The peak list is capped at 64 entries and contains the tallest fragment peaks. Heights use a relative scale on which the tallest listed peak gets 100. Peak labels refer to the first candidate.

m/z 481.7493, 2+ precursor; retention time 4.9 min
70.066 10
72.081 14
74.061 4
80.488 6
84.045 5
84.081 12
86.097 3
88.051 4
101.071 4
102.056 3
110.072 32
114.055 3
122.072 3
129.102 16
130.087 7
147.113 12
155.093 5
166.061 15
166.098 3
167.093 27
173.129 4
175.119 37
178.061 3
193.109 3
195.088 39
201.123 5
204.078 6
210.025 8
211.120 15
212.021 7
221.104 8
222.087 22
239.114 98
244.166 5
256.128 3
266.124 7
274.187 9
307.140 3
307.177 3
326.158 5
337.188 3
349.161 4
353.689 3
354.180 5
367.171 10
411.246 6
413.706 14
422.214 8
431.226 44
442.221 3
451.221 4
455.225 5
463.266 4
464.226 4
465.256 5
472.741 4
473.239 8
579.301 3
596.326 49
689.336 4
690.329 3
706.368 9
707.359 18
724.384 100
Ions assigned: 175.12 is y(1) +R | 274.19 is y(2) +V | 411.25 is y(3) +H | 596.33 is y(5) +GQ | 724.38 is y(6) +Q | 431.23 is y(7) 2+ +H | 239.11 is b(2) +TH | 367.17 is b(3) +Q | 579.30 is y(5)-NH3 | 707.36 is y(6)-NH3 | 354.18 is y(6)-NH3 2+ | 221.10 is b(2)-H2O | 349.16 is b(3)-H2O | 74.06 is a(1) | 211.12 is a(2) | 472.74 is precursor-H2O 2+ | 473.24 is precursor-NH3 2+ | 266.12 is internal HQ | 422.21 is internal GQHV | 72.08 is Imm-V | 84.05 is Imm-Q-NH3 | 101.07 is Imm-Q | 110.07 is Imm-H
Ranked matches: {"THQGQHVR": "99%"}
PTMs: none | Formula: C39H63N17O12 | Precursor mass error: -0.2 ppm | Intensity explained: 62% | Stretches of unproven order: G4-Q5

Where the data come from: The sample derives from Homo sapiens. Protease for the digest: trypsin. Fragmentation by HCD; spectra measured on Q Exactive Plus.